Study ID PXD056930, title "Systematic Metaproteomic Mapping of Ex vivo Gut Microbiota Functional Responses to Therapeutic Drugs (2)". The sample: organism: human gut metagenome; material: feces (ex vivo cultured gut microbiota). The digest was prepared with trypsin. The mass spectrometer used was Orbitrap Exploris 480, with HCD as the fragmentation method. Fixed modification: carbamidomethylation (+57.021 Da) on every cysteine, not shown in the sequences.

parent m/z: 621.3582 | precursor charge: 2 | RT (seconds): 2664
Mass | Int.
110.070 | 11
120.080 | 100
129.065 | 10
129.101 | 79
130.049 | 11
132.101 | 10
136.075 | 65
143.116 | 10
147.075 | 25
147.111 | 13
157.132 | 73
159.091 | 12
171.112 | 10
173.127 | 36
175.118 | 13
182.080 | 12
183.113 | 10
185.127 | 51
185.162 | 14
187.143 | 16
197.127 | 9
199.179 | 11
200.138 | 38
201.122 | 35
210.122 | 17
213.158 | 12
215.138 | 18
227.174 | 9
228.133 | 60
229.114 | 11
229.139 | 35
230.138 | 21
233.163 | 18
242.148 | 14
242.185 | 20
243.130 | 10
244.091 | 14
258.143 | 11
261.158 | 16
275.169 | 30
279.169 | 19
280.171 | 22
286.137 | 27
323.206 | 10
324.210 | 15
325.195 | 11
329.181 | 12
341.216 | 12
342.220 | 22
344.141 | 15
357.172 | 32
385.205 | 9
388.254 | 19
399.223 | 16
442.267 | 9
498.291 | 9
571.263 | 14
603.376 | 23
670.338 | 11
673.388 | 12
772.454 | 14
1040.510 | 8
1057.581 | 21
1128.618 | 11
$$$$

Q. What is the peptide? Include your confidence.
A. LAGDIVDAVLKQ
Reliability: near certain

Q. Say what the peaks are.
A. 147.075 (y1 +Q), 275.169 (y2 +K), 388.254 (y3 +L), 673.388 (y6 +DAV), 772.454 (y7 +V), 1057.581 (y10 +GDI), 1128.618 (y11 +A), 185.127 (b2 +LA), 242.148 (b3 +G), 357.172 (b4 +D), 129.065 (y1-18), 130.049 (y1-17), 258.143 (y2-17), 157.132 (a2), 329.181 (a4), 244.091 (int(AGD)), 286.137 (int(GDI)), 385.205 (int(GDIV)), 399.223 (int(IVDA))

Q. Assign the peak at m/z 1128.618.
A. It is y11 at m/z 1128.618: the last 11 residues (AGDIVDAVLKQ), charge 1+.

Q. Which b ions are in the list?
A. b2, b3 and b4.

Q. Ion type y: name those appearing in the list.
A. y1, y2, y3, y6, y7, y10 and y11.

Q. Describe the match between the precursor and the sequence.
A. -0.7 ppm, based on a calculated m/z of 621.3586.